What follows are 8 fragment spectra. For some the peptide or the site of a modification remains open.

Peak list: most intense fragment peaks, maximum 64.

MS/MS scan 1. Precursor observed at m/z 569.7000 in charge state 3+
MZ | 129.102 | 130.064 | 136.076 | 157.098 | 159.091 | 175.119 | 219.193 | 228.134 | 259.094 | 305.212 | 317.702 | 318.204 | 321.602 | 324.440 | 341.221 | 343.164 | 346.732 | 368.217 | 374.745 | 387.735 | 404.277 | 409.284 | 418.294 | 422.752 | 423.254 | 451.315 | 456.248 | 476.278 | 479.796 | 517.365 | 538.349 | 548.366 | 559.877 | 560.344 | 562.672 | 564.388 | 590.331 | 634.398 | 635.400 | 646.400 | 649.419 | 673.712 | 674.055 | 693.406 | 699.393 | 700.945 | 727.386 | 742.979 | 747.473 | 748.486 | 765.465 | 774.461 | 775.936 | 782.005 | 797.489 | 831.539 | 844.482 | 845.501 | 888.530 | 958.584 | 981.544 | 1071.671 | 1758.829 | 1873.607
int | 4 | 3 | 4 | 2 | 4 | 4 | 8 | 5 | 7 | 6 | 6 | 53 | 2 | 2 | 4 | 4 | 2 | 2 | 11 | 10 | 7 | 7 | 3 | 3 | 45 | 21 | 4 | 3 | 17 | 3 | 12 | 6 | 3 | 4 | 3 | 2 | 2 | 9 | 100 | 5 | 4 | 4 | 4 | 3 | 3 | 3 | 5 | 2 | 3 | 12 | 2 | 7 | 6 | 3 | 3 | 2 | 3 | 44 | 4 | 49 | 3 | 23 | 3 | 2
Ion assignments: y(1) +K[iTRAQ8plex] (451.315), y(2) +S (538.349), y(3) +P (635.400), y(3)(2+) (318.204), y(4) +L (748.486), y(4)(2+) (374.745), b(1) +[iTRAQ8plex]-V (404.277), b(2) +L (517.365), b(3) +E (646.400), b(4) +Q (774.461), b(5) +A (845.501), b(6) +L (958.584), b(7) +L (1071.671), whole tag (305.212)
Proposed sequence: [iTRAQ8plex]-VLEQALLPSK[iTRAQ8plex] via the M+1 peak [almost certain, 99%]
Backbone bonds with an ion: 9 of 9 | Organism: Phaeodactylum tricornutum | Precursor neutral mass: 1706.078 Da (M+1 peak) | Order not shown by the fragments: none

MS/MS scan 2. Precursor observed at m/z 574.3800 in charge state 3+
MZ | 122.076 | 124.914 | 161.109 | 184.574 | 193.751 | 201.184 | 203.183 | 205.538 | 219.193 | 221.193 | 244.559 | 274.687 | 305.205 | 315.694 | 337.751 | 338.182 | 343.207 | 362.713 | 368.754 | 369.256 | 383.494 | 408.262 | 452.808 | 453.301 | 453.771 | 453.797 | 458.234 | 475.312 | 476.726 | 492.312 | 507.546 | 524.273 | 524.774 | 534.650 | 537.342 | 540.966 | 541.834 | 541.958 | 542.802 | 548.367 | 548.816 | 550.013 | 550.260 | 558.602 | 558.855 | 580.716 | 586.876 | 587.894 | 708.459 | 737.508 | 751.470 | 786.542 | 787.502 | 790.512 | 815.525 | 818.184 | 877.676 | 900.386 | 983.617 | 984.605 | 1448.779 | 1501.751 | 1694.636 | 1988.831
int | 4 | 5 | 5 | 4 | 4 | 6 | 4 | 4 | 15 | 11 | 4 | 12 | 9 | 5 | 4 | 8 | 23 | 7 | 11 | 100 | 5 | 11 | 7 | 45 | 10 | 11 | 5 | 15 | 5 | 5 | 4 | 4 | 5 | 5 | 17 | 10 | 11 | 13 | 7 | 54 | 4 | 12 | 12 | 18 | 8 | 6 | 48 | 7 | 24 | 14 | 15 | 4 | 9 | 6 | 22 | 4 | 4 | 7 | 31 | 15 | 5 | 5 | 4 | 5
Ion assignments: y(2) +PK[iTRAQ8plex] (548.367), y(2)(2+) (274.687), y(5) +PAV (815.525), y(5)(2+) (408.262), y(7) +PA (983.617), y(7)(2+) (492.312), b(1) +[iTRAQ8plex]-K[iTRAQ8plex] (737.508), b(1)(2+) (369.256), b(3)(2+) +PA (453.301), b(5)(2+) +PA (537.342), b(6)(2+) +V (586.876)
Proposed sequence: [iTRAQ8plex]-K[iTRAQ8plex]PAPAVPK[iTRAQ8plex] via the M+1 peak [more likely than not, 80%]
Precursor neutral mass: 1720.118 Da (M+1 peak)

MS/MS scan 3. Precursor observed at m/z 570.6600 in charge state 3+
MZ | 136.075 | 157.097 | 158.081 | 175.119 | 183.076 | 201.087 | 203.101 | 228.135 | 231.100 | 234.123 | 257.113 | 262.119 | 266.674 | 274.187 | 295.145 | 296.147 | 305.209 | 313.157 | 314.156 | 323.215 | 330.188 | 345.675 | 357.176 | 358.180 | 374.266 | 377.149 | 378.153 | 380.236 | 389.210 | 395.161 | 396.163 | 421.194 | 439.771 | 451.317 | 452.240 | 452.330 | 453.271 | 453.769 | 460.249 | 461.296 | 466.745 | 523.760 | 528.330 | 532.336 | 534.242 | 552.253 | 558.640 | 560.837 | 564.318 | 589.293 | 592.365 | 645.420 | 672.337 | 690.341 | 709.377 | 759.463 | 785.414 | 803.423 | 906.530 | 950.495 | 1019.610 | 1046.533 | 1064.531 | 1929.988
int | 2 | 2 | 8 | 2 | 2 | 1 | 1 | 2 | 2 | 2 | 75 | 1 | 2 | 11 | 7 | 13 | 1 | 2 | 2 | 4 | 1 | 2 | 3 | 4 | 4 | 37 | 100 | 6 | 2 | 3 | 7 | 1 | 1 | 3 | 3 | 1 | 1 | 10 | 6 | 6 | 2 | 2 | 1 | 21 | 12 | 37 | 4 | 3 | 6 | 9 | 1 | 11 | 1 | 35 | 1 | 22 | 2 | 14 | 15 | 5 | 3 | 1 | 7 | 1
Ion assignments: y(1) +R (175.119), y(2) +V (274.187), y(3) +D (389.210), y(4) +A (460.249), y(5) +E (589.293), y(5)(2+) (295.145), y(6) +T (690.341), y(6)(2+) (345.675), y(7) +L (803.423), y(8) +F (950.495), y(9) +N (1064.531), b(2) +[iTRAQ8plex]-GV (461.296), b(3) +A (532.336), b(4) +I (645.420), b(5) +N (759.463), b(6) +F (906.530), b(7) +L (1019.610), y(6)-H2O (672.337), y(7)-H2O (785.414), y(8)-H2O(2+) (466.745), y(9)-H2O (1046.533), y(9)-H2O(2+) (523.760), precursor-H2O(3+) (564.318), whole tag (305.209)
Proposed sequence: [iTRAQ8plex]-GVAINFLTEADVR via the M+1 peak [almost certain, 99%]
Backbone bonds with an ion: 11 of 12 | Organism: Phaeodactylum tricornutum | Precursor neutral mass: 1708.958 Da (M+1 peak) | Order not shown by the fragments: G1-V2

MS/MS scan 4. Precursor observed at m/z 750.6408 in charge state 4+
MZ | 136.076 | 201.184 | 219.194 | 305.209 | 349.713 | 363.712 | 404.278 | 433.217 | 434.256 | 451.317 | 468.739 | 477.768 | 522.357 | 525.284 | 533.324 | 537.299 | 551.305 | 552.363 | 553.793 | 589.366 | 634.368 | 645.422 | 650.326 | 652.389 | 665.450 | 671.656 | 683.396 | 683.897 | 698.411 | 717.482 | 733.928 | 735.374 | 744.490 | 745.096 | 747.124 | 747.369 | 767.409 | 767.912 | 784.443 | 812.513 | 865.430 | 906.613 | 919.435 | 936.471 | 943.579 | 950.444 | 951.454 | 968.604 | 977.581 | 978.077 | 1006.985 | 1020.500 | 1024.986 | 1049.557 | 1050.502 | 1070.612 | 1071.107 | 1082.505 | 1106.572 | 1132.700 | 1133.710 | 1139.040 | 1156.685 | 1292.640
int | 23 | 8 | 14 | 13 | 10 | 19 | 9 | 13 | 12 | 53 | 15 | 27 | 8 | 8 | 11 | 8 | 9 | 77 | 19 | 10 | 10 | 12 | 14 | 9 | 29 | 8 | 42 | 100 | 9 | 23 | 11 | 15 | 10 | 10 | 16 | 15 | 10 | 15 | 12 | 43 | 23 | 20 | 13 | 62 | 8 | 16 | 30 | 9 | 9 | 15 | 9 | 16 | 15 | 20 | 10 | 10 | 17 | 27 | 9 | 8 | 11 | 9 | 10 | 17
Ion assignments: y(1) +K[iTRAQ8plex] (451.317), y(2) +T (552.363), y(3) +L (665.450), y(4) +F (812.513), y(6) +GV (968.604), y(8) +ST (1156.685), b(1) +[iTRAQ8plex]-E (434.256), b(2) +V (533.324), b(5) +GW[Dioxidation]G (865.430), b(6) +A (936.471), b(7) +L (1049.557), b(8) +G (1106.572), b(10) +AD (1292.640), y(9)-H2O(2+) (634.368), Y immonium (136.076)
Proposed sequence: [iTRAQ8plex]-EVGW[Dioxidation]GALGADYVC[Carbamidomethyl]ESTGVFLTK[iTRAQ8plex] [highly likely, 85%]
Backbone bonds with an ion: 13 of 21 | Organism: Phaeodactylum tricornutum | Precursor neutral mass: 2998.534 Da | Order not shown by the fragments: G3-G5, A9-D10, Y11-E14, S15-T16, G17-V18

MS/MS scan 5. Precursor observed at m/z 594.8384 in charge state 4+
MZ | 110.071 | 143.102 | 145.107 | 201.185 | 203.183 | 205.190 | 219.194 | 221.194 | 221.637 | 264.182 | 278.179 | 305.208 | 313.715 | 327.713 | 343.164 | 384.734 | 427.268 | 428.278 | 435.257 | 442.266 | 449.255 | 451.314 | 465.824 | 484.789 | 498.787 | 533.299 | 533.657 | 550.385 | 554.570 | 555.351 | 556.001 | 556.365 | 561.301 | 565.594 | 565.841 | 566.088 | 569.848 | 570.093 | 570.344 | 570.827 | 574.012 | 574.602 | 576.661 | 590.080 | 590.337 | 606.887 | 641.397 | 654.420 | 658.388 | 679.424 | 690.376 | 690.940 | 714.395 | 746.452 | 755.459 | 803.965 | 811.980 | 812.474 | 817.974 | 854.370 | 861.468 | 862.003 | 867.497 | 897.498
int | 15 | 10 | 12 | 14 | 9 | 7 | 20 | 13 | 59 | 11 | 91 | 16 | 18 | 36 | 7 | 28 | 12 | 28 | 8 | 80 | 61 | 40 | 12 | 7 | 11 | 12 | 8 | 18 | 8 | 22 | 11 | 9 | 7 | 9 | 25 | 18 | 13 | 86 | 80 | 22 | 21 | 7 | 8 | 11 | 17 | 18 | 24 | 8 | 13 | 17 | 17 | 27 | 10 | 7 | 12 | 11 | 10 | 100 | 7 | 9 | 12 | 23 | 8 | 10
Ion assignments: y(1) +K[iTRAQ8plex] (451.314), y(2) +V (550.385), y(3) +E (679.424), y(4)(2+) +K[iTRAQ8plex] (556.365), y(5)(2+) +T (606.887), y(9)(2+) (861.468), b(1) +[iTRAQ8plex]-H (442.266), b(1)(2+) (221.637), b(2) +L (555.351), b(2)(2+) (278.179), b(3) +V (654.420), b(3)(2+) (327.713), b(4)(2+) +N (384.734), b(5) +E (897.498), b(5)(2+) (449.255), b(6)(2+) +V (498.787), y(6)-H3PO4(2+) (641.397), y(8)-H3PO4(2+) (755.459), y(9)-H3PO4(2+) (812.474), y(10)-H3PO4(2+) (862.003), b(7)-H3PO4(2+) (533.299), precursor-H3PO4(4+) (570.093), precursor-H2O(4+) (590.080), precursor-NH3(4+) (590.337), H immonium (110.071), whole tag (305.208), precursor-H3PO4(4+) 13C (570.344)
Proposed sequence: [iTRAQ8plex]-HLVNEVS[Phospho]TK[iTRAQ8plex]EVK[iTRAQ8plex] via the M+1 peak [almost certain, 98%]
Backbone bonds with an ion: 11 of 11 | Organism: Phaeodactylum tricornutum | Precursor neutral mass: 2375.324 Da (M+1 peak) | Order not shown by the fragments: none

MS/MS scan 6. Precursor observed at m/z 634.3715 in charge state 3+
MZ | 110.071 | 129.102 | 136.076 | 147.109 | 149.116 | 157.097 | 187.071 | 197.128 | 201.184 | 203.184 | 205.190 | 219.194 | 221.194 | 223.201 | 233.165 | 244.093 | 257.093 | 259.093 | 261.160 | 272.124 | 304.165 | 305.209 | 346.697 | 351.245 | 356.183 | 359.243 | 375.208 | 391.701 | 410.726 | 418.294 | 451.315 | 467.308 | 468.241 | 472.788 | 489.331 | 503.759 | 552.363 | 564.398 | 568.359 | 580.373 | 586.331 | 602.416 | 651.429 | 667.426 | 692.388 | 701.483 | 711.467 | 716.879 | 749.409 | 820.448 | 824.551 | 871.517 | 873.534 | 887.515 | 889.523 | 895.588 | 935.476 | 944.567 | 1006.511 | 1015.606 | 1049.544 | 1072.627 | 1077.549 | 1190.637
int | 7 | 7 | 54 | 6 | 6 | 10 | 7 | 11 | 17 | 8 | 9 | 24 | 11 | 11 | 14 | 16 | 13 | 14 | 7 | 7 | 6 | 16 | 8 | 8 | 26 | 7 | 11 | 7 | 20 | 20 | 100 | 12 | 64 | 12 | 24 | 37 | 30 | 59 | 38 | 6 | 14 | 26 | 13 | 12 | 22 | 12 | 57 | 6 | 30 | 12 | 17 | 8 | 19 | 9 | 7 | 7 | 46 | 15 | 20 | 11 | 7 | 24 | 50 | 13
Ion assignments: y(1) +K[iTRAQ8plex] (451.315), y(2) +L (564.398), y(3) +F (711.467), y(4) +L (824.551), y(5) +A (895.588), b(3) +[iTRAQ8plex]-Q[Ammonia-loss]IY (692.388), b(4) +G (749.409), b(5) +A (820.448), b(6) +D (935.476), b(7) +A (1006.511), b(8) +A (1077.549), b(9) +L (1190.637), internal GAD (244.093), Y immonium (136.076), whole tag (305.209)
Proposed sequence: [iTRAQ8plex]-Q[Ammonia-loss]IYGADAALFLK[iTRAQ8plex] [more likely than not, 65%] or [iTRAQ8plex]-IQ[Ammonia-loss]YGADAALFLK[iTRAQ8plex] [less likely, 5%]
Precursor neutral mass: 1900.093 Da

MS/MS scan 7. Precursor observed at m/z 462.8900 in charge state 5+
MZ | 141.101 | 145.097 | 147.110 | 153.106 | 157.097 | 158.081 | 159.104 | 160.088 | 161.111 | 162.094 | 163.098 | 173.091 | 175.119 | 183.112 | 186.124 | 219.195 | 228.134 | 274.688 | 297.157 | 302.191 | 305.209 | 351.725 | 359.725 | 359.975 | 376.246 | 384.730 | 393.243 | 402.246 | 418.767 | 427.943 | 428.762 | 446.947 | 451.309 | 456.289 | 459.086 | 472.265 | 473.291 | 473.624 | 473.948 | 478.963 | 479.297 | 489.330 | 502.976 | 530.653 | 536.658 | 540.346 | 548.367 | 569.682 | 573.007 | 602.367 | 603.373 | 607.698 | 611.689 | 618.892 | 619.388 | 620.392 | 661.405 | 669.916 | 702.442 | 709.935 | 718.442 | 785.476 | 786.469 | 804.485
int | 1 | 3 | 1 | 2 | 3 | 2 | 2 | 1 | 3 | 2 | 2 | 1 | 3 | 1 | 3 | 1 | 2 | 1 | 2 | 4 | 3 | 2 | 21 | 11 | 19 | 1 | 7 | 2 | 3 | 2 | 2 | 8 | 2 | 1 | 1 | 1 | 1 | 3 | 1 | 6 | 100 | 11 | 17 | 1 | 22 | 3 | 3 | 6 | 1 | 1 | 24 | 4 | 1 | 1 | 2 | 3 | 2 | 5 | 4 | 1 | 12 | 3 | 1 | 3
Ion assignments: y(1) +R (175.119), y(9)(3+) (427.943), y(10)(2+) +G (669.916), y(10)(3+) (446.947), y(11)(2+) +P (718.442), y(11)(3+) (479.297), y(12)(3+) +A (502.976), y(13)(2+) +T (804.485), y(13)(3+) (536.658), y(14)(3+) +V (569.682), y(15)(3+) +N (607.698), b(1) +[iTRAQ8plex]-A (376.246), b(2) +I (489.330), b(3) +N (603.373), b(4) +V (702.442), y(10)-NH3(2+) (661.405), y(11)-NH3(2+) (709.935), b(5)-H2O (785.476), b(5)-NH3 (786.469), precursor-H2O(5+) (459.086), internal TA-CO (145.097), internal TA (173.091), internal IN (228.134)
Proposed sequence: [iTRAQ8plex]-AINVTAPGGGPIK[iTRAQ8plex]PPRR via the M+1 peak [almost certain, 99%]
Backbone bonds with an ion: 9 of 16 | Organism: Phaeodactylum tricornutum | Precursor neutral mass: 2309.414 Da (M+1 peak) | Order not shown by the fragments: G9-R16

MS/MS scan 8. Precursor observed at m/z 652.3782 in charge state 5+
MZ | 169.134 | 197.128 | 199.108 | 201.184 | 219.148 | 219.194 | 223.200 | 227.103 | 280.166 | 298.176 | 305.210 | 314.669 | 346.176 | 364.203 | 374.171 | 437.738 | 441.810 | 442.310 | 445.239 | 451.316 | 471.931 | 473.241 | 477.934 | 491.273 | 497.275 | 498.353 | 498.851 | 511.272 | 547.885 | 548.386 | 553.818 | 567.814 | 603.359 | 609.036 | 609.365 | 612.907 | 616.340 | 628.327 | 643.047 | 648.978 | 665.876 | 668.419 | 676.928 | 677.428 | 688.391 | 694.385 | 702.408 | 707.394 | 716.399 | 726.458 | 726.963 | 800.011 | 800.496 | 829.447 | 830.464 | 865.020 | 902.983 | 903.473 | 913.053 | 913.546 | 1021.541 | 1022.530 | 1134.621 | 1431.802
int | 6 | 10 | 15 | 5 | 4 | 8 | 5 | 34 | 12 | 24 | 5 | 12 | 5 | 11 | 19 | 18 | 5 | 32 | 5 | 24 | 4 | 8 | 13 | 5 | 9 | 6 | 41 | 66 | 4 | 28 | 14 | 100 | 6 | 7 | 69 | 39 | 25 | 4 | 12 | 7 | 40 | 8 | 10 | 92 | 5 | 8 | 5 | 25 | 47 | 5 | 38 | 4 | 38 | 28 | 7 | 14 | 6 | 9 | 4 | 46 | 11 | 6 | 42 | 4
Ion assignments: y(1) +K[iTRAQ8plex] (451.316), y(2)(2+) +K[iTRAQ8plex] (442.310), y(3)(2+) +I (498.851), y(4)(2+) +V (548.386), y(5)(2+) +E (612.907), y(6)(2+) +E (677.428), y(7)(2+) +V (726.963), y(8)(2+) +F (800.496), y(9)(2+) +E (865.020), y(10)(2+) +P (913.546), y(10)(3+) (609.365), y(11)(3+) +T (643.047), b(2) +[iTRAQ8plex]-AD (491.273), b(3) +H (628.327), b(3)(2+) (314.669), b(4)(2+) +V (364.203), b(5)(2+) +F (437.738), b(6) +F (1021.541), b(6)(2+) (511.272), b(7) +L (1134.621), b(7)(2+) (567.814), b(8)(2+) +P (616.340), b(9)(2+) +V (665.876), b(10) +T (1431.802), b(10)(2+) (716.399), b(12)(2+) +PE (829.447), b(13)(2+) +F (902.983), y(6)-H2O(2+) (668.419), b(10)-H2O(2+) (707.394), internal PV-CO (169.134), internal PV (197.128), internal TP (199.108), internal PE (227.103), internal PVT-H2O (280.166), internal PVT (298.176), internal PEF (374.171), internal PEFV (473.241), whole tag (305.210)
Proposed sequence: [iTRAQ8plex]-ADHVFFLPVTPEFVEEVIK[iTRAQ8plex]K[iTRAQ8plex] via the M+1 peak [almost certain, 99%]
Backbone bonds with an ion: 18 of 19 | Organism: Phaeodactylum tricornutum | Precursor neutral mass: 3256.855 Da (M+1 peak) | Order not shown by the fragments: A1-D2

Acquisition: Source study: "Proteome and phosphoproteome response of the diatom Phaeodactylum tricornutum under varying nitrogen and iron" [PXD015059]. Derived from Phaeodactylum tricornutum. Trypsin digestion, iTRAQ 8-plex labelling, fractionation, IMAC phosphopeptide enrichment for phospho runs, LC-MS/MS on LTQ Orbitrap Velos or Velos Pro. The proteins had been digested by trypsin. The instrument used was LTQ Orbitrap Velos.